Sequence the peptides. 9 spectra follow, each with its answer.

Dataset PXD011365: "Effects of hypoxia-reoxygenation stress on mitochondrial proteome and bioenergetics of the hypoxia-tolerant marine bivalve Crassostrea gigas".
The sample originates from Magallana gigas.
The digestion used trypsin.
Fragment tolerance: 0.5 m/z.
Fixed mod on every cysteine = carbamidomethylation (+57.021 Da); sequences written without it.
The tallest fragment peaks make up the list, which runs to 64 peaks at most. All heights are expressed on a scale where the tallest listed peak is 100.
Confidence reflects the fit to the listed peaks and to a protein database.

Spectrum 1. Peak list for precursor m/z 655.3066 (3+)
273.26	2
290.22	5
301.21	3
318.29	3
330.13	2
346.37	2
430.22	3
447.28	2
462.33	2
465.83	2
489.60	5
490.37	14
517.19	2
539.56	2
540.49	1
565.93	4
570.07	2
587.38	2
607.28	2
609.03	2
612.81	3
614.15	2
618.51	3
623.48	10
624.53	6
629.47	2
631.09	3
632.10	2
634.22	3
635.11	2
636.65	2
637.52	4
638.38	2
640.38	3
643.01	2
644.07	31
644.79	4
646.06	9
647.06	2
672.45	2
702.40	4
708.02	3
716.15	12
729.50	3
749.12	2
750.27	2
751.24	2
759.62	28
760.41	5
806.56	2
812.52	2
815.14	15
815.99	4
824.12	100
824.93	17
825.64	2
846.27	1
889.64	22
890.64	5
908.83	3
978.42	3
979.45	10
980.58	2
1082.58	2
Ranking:
#1 WMESNADAEVEDLKAQK (very strong)
Calculated mass: 1962.8993 Da
Bond coverage: 7 of 16
Order not shown by the fragments: N5-A6, A8-E11, D12-K17
Assignments:
290.22	a2
318.29	b2
565.93	y10 2+
623.48	y11 2+
702.40	y6
716.15	y13 2+
759.62	y14 2+
815.14	y15-H2O 2+
824.12	y15 2+
889.64	y16 2+

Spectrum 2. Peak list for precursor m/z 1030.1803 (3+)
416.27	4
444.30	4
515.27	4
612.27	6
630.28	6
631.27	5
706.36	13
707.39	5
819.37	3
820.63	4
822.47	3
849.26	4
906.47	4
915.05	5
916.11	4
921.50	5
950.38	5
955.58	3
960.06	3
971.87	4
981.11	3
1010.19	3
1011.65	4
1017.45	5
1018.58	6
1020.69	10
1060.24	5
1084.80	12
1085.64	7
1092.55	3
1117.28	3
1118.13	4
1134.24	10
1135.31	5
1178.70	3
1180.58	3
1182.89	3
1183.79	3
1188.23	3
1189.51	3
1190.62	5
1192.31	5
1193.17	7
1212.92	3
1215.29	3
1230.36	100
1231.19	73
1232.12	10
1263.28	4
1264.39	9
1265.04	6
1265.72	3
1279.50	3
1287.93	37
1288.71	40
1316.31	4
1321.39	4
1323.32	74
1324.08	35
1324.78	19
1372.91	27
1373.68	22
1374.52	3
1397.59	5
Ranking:
#1 GVGMVADPENPLVLSVLHASSTAYSFSPDK (strong)
Calculated mass: 3087.5223 Da
Bond coverage: 11 of 29
Order not shown by the fragments: G1-M4, P8-E9, P11-L12, L14-L17, S20-K30
Assignments:
444.30	b5
515.27	b6
612.27	b7-H2O
630.28	b7
915.05	b18 2+
1060.24	y20 2+
1117.28	y21 2+
1180.58	b12
1189.51	y11
1230.36	y23 2+
1279.50	b13
1287.93	y24 2+
1323.32	y25 2+
1372.91	y26 2+
1397.59	y13

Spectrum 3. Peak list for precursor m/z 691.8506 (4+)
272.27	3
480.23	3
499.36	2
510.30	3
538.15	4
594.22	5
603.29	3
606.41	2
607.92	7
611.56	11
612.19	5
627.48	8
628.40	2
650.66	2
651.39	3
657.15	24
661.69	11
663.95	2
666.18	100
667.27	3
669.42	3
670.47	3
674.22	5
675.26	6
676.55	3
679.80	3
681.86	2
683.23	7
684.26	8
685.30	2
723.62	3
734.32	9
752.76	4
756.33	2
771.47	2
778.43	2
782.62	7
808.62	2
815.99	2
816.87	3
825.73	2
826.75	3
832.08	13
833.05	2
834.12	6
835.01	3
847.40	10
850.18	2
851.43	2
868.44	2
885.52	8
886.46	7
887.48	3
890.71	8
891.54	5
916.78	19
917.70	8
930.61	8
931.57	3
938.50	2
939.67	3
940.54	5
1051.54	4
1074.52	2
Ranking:
#1 AQEIAQQNHLPCIYLVDSGGANLPR (very strong)
Calculated mass: 2763.3762 Da
Bond coverage: 8 of 24
Order not shown by the fragments: A1-Q7, N8-Y14, V16-D17, G20-A21, N22-L23, P24-R25
Assignments:
272.27	y2
499.36	y4
627.48	y6
628.40	y6 iso1
666.18	y18 3+
684.26	y7
685.30	y7 iso1
771.47	y8
834.12	b14 2+
868.44	y9-H2O
890.71	b15 2+

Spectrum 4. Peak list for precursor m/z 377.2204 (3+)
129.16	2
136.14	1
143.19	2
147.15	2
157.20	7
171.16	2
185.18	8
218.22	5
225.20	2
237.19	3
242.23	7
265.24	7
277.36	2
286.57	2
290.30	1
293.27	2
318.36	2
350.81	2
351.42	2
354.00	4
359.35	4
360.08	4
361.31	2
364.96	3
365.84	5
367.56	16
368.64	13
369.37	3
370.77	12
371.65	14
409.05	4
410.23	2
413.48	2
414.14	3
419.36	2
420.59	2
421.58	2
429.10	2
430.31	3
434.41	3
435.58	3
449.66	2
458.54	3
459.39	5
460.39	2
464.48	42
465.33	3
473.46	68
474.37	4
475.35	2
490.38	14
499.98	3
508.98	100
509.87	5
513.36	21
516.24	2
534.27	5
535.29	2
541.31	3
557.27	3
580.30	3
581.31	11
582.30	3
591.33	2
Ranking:
#1 LAEKEEAVLK (very strong)
Calculated mass: 1128.6390 Da
Bond coverage: 4 of 9
Order not shown by the fragments: E3-E6, V8-K10
Assignments:
157.20	a2
185.18	b2
359.35	y3
371.65	parent-H2O 3+
430.31	y4
464.48	y8-H2O 2+
473.46	y8 2+
508.98	y9 2+

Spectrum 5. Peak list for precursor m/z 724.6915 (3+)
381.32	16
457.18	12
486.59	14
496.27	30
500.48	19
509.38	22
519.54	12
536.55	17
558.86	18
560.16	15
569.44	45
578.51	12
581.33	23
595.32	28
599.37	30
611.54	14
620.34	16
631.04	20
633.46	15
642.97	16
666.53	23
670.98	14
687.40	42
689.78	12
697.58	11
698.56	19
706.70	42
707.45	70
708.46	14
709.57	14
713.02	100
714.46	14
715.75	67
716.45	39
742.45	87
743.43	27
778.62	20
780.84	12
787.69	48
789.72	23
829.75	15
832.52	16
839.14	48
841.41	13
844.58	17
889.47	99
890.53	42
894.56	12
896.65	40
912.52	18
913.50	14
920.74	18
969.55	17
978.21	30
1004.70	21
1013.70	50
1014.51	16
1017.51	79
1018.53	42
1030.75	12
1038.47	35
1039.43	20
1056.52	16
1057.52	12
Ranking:
#1 ELDQIQNAGSVQFFVDYAK (very strong)
Calculated mass: 2171.0535 Da
Bond coverage: 13 of 18
Order not shown by the fragments: E1-I5, Q6-N7
Assignments:
381.32	y3
496.27	y4
509.38	y8 2+
558.86	y9 2+
569.44	b11-H2O 2+
578.51	b11 2+
581.33	b5-H2O
595.32	y5
599.37	b5
631.04	y11 2+
633.46	b12-H2O 2+
666.53	y12 2+
715.75	b13 2+
742.45	y6
743.43	y6 iso1
787.69	y14 2+
839.14	b15 2+
841.41	b7
889.47	y7
890.53	y7 iso1
896.65	b16 2+
912.52	b8
969.55	b9
978.21	b17 2+
1004.70	b18-H2O 2+
1013.70	b18 2+
1017.51	y8
1018.53	y8 iso1
1056.52	b10
1057.52	b10 iso1

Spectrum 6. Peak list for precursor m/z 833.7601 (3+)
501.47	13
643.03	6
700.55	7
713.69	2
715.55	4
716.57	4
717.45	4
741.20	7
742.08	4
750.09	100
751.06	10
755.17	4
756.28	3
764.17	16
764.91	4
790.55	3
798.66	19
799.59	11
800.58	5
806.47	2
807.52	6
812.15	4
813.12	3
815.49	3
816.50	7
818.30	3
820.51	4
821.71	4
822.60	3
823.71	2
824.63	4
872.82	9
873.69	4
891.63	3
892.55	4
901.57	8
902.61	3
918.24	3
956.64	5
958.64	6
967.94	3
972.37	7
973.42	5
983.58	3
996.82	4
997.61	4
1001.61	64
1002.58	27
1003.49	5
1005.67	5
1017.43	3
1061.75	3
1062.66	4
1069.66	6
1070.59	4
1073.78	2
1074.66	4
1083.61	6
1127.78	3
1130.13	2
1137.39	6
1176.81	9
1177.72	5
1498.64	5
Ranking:
#1 ITFPEEGDQGPNNVPADIVFIVK (strong)
Calculated mass: 2498.2693 Da
Bond coverage: 8 of 22
Order not shown by the fragments: I1-F3, P4-E5, E6-Q9, P11-V14, A16-V19, F20-V22
Assignments:
501.47	y9 2+
750.09	b14 2+
798.66	b15 2+
815.49	y7-H2O
816.50	y7-NH3
956.64	y18 2+
983.58	y9-H2O
997.61	b19 2+
1001.61	y9
1002.58	y9 iso1
1017.43	b9
1069.66	y20 2+
1074.66	b10
1083.61	y10-NH3
1176.81	b22 2+
1498.64	b14

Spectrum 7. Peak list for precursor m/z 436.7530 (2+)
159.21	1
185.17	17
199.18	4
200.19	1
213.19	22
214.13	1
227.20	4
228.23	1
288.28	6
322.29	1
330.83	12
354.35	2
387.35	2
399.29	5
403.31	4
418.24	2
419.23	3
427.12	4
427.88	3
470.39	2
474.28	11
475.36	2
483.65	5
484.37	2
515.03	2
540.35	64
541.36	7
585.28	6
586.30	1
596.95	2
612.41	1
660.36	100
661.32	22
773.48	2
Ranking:
#1 VLWADLR (very strong)
Calculated mass: 871.4916 Da
Bond coverage: 5 of 6
Order not shown by the fragments: L6-R7
Assignments:
185.17	a2
213.19	b2
288.28	y2
330.83	y5 2+
387.35	y6 2+
399.29	b3
403.31	y3
470.39	b4
474.28	y4
475.36	y4 iso1
585.28	b5
586.30	b5 iso1
660.36	y5
661.32	y5 iso1

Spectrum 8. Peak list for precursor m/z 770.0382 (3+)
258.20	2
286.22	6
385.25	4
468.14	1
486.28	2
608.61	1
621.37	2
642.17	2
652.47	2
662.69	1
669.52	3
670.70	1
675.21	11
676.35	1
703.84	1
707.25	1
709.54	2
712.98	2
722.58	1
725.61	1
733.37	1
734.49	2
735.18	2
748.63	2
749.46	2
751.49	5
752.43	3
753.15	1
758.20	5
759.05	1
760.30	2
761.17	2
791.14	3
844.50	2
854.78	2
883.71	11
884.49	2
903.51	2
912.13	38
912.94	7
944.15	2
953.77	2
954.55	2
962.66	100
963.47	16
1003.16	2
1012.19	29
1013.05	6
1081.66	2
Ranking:
#1 DGLVTGGQYNSHQGCLPYTIK (very strong)
Calculated mass: 2307.0954 Da
Bond coverage: 7 of 20
Order not shown by the fragments: D1-G2, G7-Q8, Y9-C15, L16-K21
Assignments:
286.22	b3
385.25	b4
486.28	b5
642.17	y17 3+
675.21	y18 3+
712.98	y19 3+
734.49	y6
791.14	y13 2+
883.71	y15 2+
912.13	y16 2+
962.66	y17 2+
1012.19	y18 2+

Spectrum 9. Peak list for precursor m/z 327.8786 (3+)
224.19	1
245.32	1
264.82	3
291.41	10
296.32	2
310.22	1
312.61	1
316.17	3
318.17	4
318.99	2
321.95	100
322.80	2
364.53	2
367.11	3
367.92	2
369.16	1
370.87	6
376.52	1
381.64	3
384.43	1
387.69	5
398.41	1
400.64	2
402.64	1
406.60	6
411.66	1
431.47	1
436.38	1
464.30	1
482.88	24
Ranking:
#1 QLVLQRPK (strong)
Calculated mass: 980.6131 Da
Bond coverage: 3 of 7
Order not shown by the fragments: Q1-L2, V3-L4, R6-K8
Assignments:
264.82	y4 2+
291.41	b5 2+
370.87	y6 2+